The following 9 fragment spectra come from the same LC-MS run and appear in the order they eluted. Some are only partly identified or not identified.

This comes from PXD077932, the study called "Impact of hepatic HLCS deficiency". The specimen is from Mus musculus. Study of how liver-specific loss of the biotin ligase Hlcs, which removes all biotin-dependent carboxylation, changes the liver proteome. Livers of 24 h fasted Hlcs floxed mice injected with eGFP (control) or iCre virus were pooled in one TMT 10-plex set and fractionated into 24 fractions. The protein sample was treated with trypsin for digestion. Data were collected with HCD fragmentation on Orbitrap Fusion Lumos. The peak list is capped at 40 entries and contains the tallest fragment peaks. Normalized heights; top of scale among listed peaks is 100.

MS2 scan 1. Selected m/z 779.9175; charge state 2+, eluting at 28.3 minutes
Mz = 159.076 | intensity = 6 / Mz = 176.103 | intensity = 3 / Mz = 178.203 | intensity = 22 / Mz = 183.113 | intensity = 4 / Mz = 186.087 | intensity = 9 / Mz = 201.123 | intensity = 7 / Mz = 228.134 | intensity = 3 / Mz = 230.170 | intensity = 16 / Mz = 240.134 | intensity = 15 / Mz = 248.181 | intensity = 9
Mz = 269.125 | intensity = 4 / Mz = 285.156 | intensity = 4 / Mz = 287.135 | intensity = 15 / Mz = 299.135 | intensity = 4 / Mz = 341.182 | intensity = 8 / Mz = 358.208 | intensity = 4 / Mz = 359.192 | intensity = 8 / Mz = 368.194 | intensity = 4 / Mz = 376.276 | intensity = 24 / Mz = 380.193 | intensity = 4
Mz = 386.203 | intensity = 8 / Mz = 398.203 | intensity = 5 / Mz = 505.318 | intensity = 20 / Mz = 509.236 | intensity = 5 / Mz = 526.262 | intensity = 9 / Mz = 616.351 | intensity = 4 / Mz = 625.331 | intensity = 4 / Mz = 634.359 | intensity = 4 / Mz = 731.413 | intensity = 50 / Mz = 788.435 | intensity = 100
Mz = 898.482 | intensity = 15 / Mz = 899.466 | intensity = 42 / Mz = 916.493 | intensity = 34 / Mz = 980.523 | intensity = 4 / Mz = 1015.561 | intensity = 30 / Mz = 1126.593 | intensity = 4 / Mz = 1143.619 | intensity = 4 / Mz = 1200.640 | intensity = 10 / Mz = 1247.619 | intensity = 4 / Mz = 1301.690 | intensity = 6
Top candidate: GTVTGQVQGPEEK(tmt) - almost certain, 99%
Mods: a TMT 6/10/11-plex tag on K13
Theoretical neutral mass: 1557.8201 Da
Mass error: +0.2 ppm
Protein match: Acylphosphatase-2 (Acyp2, P56375)
Peaks accounted for: 159.076 (b2); 183.113 (int(TV-H2O)); 186.087 (int(GQ)); 201.123 (int(TV)); 228.134 (int(QV)); 230.170 (tag ion); 240.134 (b3-H2O); 269.125 (int(TGQ-H2O)); 285.156 (int(GQV)); 287.135 (int(TGQ)); 341.182 (b4-H2O); 359.192 (b4); 376.276 (y1); 386.203 (int(VTGQ)); 398.203 (b5-H2O); 505.318 (y2); 526.262 (b6-H2O); 616.351 (y3-H2O); 625.331 (b7-H2O); 634.359 (y3); 731.413 (y4); 788.435 (y5); 898.482 (y6-H2O); 899.466 (y6-NH3); 916.493 (y6); 1015.561 (y7); 1126.593 (y8-NH3); 1143.619 (y8); 1200.640 (y9); 1301.690 (y10)

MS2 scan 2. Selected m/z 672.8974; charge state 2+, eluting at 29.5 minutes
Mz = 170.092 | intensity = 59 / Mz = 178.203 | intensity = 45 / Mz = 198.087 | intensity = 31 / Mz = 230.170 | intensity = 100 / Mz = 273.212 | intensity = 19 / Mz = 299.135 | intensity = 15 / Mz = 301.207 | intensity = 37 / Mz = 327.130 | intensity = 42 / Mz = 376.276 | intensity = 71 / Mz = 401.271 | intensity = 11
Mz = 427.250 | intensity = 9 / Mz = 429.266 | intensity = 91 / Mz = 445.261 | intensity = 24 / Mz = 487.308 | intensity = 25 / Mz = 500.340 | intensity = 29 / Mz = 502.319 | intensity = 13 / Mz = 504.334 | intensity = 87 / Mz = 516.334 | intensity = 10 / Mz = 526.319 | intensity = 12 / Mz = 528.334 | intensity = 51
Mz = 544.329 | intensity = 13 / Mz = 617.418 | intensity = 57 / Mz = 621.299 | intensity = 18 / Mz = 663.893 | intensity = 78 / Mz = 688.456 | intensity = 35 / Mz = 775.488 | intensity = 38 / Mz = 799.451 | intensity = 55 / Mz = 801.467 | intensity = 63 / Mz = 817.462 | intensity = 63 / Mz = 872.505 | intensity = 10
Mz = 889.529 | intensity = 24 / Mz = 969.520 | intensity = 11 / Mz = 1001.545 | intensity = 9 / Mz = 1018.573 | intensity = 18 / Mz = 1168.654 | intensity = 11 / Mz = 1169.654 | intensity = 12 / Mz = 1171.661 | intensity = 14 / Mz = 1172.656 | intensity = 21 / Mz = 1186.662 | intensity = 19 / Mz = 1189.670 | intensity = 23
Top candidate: (tmt)-AQVP(ox)AEQK(tmt) - more likely than not, 70%
Peaks accounted for: 230.170 (tag ion); 273.212 (a1); 301.207 (b1); 376.276 (y1); 401.271 (a2); 429.266 (b2); 487.308 (y2-NH3); 500.340 (a3); 504.334 (y2); 528.334 (b3); 663.893 (prec-H2O^2); 799.451 (y5-H2O); 817.462 (y5); 969.520 (b7)

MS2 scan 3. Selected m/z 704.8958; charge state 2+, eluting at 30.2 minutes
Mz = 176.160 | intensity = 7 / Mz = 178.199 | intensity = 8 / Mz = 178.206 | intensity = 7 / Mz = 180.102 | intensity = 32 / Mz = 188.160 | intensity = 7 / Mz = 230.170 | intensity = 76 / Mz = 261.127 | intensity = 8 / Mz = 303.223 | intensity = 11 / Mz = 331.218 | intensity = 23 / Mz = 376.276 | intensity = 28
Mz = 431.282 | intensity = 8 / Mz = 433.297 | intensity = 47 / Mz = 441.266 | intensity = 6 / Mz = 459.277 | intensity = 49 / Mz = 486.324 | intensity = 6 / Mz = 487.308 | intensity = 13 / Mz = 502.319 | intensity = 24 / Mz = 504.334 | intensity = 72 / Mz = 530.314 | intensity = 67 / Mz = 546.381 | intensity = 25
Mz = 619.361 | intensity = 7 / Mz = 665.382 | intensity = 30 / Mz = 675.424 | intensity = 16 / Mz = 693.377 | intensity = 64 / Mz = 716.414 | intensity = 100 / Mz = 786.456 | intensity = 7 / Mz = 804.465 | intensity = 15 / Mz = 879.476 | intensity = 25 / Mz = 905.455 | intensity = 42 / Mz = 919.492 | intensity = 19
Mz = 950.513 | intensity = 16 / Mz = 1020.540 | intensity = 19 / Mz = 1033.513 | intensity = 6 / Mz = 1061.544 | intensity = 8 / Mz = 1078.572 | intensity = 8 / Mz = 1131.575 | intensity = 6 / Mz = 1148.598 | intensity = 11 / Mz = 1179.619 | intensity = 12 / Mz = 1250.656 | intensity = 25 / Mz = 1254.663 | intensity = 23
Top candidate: (tmt)-TQAYPDQK(tmt) - almost certain, 99%
Mods: a TMT 6/10/11-plex tag on the N-terminus and a TMT 6/10/11-plex tag on K8
Theoretical neutral mass: 1407.7764 Da
Mass error: +0.5 ppm
Protein match: Phosphoglucomutase-1 (Pgm1, Q9D0F9)
Peaks accounted for: 230.170 (tag ion); 303.223 (a1); 331.218 (b1); 376.276 (y1); 431.282 (a2); 441.266 (b2-H2O); 459.277 (b2); 486.324 (y2-H2O); 487.308 (y2-NH3); 502.319 (a3); 504.334 (y2); 530.314 (b3); 619.361 (y3); 665.382 (a4); 693.377 (b4); 716.414 (y4); 879.476 (y5); 905.455 (b6); 950.513 (y6); 1033.513 (b7); 1061.544 (y7-NH3); 1078.572 (y7)

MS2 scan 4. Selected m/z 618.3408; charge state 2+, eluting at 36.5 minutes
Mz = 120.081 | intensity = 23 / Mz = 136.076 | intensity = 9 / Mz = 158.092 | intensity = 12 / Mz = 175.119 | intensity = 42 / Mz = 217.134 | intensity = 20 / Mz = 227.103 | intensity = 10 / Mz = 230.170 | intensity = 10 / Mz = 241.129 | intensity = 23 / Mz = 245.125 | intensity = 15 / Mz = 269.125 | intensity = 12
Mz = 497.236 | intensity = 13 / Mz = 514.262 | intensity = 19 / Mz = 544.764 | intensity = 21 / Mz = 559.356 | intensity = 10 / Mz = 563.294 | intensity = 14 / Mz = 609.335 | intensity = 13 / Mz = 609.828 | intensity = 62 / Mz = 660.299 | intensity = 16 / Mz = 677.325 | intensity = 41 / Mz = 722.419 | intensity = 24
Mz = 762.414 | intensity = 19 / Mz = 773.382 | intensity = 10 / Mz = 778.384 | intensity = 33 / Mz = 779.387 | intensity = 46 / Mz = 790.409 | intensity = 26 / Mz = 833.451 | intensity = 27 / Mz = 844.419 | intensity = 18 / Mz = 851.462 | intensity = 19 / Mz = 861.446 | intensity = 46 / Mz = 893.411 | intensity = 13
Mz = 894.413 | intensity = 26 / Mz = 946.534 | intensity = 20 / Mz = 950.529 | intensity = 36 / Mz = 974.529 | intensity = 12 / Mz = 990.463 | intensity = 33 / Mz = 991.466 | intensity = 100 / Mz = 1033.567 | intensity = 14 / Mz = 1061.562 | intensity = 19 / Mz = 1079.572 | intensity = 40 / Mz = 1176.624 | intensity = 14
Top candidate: REVEYIALSR - almost certain, 99%
Mods: none
Theoretical neutral mass: 1234.6670 Da
Mass error: +0.0 ppm
Protein match: von Willebrand factor A domain-containing protein 8 (Vwa8, Q8CC88)
Peaks accounted for: 136.076 (Y immonium); 158.092 (y1-NH3); 175.119 (y1); 245.125 (y2-NH3); 269.125 (b2-NH3); 497.236 (b4-NH3); 514.262 (b4); 559.356 (y5); 609.335 (prec-H2O^2); 609.828 (prec-NH3^2); 660.299 (b5-NH3); 677.325 (b5); 722.419 (y6); 762.414 (a6); 773.382 (b6-NH3); 790.409 (b6); 833.451 (y7-H2O); 844.419 (b7-NH3); 851.462 (y7); 861.446 (b7); 946.534 (a8); 950.529 (y8); 974.529 (b8); 1033.567 (a9); 1061.562 (b9); 1079.572 (y9)

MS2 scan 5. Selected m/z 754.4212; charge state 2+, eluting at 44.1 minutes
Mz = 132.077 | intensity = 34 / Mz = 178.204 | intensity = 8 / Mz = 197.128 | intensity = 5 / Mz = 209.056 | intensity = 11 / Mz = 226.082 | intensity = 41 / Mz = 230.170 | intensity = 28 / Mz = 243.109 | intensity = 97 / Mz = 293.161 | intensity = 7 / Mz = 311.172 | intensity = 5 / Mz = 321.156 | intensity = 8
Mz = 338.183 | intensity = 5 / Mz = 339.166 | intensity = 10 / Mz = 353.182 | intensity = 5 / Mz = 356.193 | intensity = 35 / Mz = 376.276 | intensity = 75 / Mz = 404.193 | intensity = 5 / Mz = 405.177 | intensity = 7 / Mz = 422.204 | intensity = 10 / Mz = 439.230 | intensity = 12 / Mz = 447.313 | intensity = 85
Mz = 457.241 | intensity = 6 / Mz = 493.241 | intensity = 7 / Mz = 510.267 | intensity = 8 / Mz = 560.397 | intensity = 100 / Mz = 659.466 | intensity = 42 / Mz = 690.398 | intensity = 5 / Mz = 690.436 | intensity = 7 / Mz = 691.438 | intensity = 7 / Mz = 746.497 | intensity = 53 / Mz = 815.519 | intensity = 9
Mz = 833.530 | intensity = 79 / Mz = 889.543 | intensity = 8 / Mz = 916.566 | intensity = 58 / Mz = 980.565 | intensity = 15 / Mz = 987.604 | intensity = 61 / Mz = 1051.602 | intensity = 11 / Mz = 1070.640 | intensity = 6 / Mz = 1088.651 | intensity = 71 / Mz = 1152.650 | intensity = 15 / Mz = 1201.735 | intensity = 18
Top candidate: NQLTAM(ox)SSVLAK(tmt) - almost certain, 99%
Mods: oxidation on M6 and a TMT 6/10/11-plex tag on K12
Theoretical neutral mass: 1506.8279 Da
Mass error: -0.0 ppm
Protein match: Eukaryotic translation initiation factor 3 subunit A (Eif3a, P23116)
Peaks accounted for: 226.082 (b2-NH3); 230.170 (tag ion); 243.109 (b2); 338.183 (b3-H2O); 339.166 (b3-NH3); 356.193 (b3); 376.276 (y1); 439.230 (b4-H2O); 447.313 (y2); 457.241 (b4); 510.267 (b5-H2O); 560.397 (y3); 659.466 (y4); 746.497 (y5); 815.519 (y6-H2O); 833.530 (y6); 916.566 (y7-CH4SO); 980.565 (y7); 987.604 (y8-CH4SO); 1051.602 (y8); 1088.651 (y9-CH4SO); 1152.650 (y9); 1201.735 (y10-CH4SO)

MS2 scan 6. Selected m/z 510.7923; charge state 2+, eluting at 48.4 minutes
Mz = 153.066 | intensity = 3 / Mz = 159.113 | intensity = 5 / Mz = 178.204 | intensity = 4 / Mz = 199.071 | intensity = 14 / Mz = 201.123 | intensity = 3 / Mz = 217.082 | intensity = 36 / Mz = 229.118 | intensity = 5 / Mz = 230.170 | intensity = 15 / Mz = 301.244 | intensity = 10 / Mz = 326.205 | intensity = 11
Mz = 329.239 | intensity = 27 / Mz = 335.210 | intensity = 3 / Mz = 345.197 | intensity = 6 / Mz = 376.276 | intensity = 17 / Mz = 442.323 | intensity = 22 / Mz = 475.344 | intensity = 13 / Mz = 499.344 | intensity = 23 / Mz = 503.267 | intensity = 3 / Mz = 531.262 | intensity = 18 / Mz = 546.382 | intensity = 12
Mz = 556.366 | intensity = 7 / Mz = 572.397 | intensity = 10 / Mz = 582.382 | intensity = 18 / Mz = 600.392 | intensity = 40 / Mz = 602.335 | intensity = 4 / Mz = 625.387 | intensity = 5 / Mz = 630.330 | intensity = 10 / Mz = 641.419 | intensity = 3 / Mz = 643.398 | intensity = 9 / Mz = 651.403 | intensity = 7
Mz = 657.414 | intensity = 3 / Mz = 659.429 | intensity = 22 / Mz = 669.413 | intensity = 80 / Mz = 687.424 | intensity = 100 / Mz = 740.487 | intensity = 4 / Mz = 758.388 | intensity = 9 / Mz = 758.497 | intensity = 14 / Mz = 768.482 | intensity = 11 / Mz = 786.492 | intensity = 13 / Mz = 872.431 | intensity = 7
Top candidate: (tmt)-VLGTSVES - almost certain, 99%
Mods: a TMT 6/10/11-plex tag on the N-terminus
Theoretical neutral mass: 1019.5702 Da
Mass error: -0.1 ppm
Protein match: Carbamoyl-phosphate synthase [ammonia], mitochondrial (Cps1, Q8C196)
Peaks accounted for: 201.123 (int(VE-CO)); 217.082 (y2-H2O); 229.118 (int(VE)); 230.170 (tag ion); 301.244 (a1); 329.239 (b1); 442.323 (b2); 499.344 (b3); 572.397 (a4); 582.382 (b4-H2O); 600.392 (b4); 659.429 (a5); 669.413 (b5-H2O); 687.424 (b5); 758.497 (a6); 768.482 (b6-H2O); 786.492 (b6)

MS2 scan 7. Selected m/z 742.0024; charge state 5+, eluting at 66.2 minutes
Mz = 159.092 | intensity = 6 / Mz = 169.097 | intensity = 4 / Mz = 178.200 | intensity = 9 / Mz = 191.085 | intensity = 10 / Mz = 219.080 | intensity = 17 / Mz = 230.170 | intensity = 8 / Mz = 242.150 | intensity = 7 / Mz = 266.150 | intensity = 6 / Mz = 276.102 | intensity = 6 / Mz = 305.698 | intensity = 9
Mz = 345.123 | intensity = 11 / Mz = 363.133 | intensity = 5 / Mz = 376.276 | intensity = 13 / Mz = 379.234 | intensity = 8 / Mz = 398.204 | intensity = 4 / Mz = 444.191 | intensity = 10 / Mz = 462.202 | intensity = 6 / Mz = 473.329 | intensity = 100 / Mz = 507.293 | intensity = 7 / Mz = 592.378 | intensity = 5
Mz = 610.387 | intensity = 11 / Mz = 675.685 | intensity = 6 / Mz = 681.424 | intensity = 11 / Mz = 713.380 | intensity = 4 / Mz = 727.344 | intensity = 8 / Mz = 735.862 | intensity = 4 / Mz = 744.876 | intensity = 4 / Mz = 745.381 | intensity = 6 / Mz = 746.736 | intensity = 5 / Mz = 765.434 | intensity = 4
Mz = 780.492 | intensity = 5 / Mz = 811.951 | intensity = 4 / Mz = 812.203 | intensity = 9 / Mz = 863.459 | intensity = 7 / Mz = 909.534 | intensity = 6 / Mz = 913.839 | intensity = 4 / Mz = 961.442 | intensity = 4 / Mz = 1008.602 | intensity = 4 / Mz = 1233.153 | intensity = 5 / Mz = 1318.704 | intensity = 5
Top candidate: M(ox)AGSVPPALQLQDLTALEERHPDLVVEVAHPK(tmt) - highly likely, 90%
Mods: oxidation on M1 and a TMT 6/10/11-plex tag on K32
Theoretical neutral mass: 3704.9763 Da
Mass error: -0.2 ppm
Protein match: Aspartate dehydrogenase domain-containing protein (Aspdh, Q9DCQ2)
Peaks accounted for: 169.097 (int(PA)); 191.085 (a2); 219.080 (b2); 230.170 (tag ion); 242.150 (int(LQ)); 266.150 (int(PPA)); 276.102 (b3); 305.698 (y3^2); 345.123 (b4-H2O); 363.133 (b4); 376.276 (y1); 379.234 (int(PPAL)); 398.204 (b5-CH4SO); 444.191 (b5-H2O); 462.202 (b5); 473.329 (y2); 507.293 (int(PPALQ)); 592.378 (y3-H2O); 610.387 (y3); 681.424 (y4); 727.344 (b8); 780.492 (y5); 909.534 (y6); 1008.602 (y7)

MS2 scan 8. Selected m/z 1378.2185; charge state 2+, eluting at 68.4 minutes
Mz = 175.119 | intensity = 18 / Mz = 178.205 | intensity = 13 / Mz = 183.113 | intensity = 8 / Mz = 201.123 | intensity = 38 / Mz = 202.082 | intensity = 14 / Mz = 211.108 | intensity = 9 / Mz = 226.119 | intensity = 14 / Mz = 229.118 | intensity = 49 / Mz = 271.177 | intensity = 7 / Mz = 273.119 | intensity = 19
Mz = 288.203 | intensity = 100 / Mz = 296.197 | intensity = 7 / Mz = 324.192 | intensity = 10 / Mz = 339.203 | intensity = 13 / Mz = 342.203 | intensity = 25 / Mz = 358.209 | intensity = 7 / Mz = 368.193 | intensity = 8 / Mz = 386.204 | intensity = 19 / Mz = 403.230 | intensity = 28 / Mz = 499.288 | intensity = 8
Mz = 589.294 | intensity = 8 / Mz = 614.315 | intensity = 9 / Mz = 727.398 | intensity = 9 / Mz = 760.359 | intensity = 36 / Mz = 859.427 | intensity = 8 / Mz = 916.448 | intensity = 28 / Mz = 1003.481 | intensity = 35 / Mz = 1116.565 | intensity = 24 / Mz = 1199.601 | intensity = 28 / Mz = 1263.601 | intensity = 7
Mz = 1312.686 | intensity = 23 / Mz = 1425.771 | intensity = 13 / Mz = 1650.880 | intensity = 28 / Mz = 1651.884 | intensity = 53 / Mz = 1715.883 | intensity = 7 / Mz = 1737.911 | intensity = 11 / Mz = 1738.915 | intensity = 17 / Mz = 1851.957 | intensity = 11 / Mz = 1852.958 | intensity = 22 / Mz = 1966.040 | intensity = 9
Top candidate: EVILSGGAINSPQLLM(ox)LSGVGNADDLR - almost certain, 99%
Mods: oxidation on M16
Theoretical neutral mass: 2754.4222 Da
Mass error: +0.1 ppm
Protein match: Choline dehydrogenase, mitochondrial (Chdh, Q8BJ64)
Peaks accounted for: 175.119 (y1); 201.123 (a2); 202.082 (int(NS)); 211.108 (b2-H2O); 226.119 (int(PQ)); 229.118 (b2); 271.177 (y2-NH3); 273.119 (int(SGGA)); 288.203 (y2); 324.192 (b3-H2O); 339.203 (int(PQL)); 342.203 (b3); 386.204 (y3-NH3); 403.230 (y3); 589.294 (y5); 727.398 (b8); 760.359 (y7); 859.427 (y8); 916.448 (y9); 1003.481 (y10); 1116.565 (y11); 1199.601 (y12-CH4SO); 1263.601 (y12); 1312.686 (y13-CH4SO); 1425.771 (y14-CH4SO); 1650.880 (y16-CH4SO); 1651.884 (y16-CH4SO M+1); 1737.911 (y17-CH4SO); 1738.915 (y17-CH4SO M+1); 1851.957 (y18-CH4SO); 1852.958 (y18-CH4SO M+1)

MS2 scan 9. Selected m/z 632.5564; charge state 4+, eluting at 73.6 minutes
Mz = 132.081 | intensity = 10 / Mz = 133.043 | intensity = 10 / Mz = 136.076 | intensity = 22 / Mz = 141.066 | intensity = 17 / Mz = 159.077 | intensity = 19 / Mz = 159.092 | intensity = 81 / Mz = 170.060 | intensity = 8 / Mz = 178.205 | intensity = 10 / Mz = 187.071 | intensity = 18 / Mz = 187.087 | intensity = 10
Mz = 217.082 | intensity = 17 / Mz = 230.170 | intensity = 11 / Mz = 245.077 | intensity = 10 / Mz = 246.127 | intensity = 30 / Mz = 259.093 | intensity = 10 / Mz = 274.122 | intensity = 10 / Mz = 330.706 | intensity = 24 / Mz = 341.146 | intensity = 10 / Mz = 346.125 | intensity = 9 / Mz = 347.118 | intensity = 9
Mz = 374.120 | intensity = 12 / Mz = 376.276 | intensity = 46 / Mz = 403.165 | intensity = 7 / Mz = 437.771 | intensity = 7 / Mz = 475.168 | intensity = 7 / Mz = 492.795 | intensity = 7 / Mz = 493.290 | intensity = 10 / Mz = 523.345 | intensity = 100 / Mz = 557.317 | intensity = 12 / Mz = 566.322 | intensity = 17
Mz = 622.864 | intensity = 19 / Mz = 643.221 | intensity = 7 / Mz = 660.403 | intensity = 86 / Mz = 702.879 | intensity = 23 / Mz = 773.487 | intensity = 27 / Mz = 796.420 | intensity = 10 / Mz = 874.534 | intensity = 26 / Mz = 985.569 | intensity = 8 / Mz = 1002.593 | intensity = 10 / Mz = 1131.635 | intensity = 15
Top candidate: GETDEEYLWC(cam)IEQTLHFK(tmt) - almost certain, 99%
Mods: carbamidomethylation on C10 and a TMT 6/10/11-plex tag on K18
Theoretical neutral mass: 2526.1940 Da
Mass error: +1.0 ppm
Peaks accounted for: 133.043 (C(cam) immonium); 136.076 (Y immonium); 159.077 (a2); 159.092 (W immonium); 187.071 (b2); 217.082 (int(TD)); 230.170 (tag ion); 245.077 (int(DE)); 246.127 (int(C(cam)I-CO)); 259.093 (int(EE)); 274.122 (int(C(cam)I)); 330.706 (y3^2); 346.125 (int(ETD)); 347.118 (int(WC(cam))); 374.120 (int(DEE)); 376.276 (y1); 403.165 (int(C(cam)IE)); 437.771 (y5^2); 475.168 (int(ETDE)); 492.795 (y6-H2O^2); 493.290 (y6-NH3^2); 523.345 (y2); 557.317 (y7-H2O^2); 566.322 (y7^2); 622.864 (y8^2); 643.221 (b6-H2O); 660.403 (y3); 702.879 (y9^2); 773.487 (y4); 874.534 (y5); 985.569 (y6-NH3); 1002.593 (y6); 1131.635 (y7)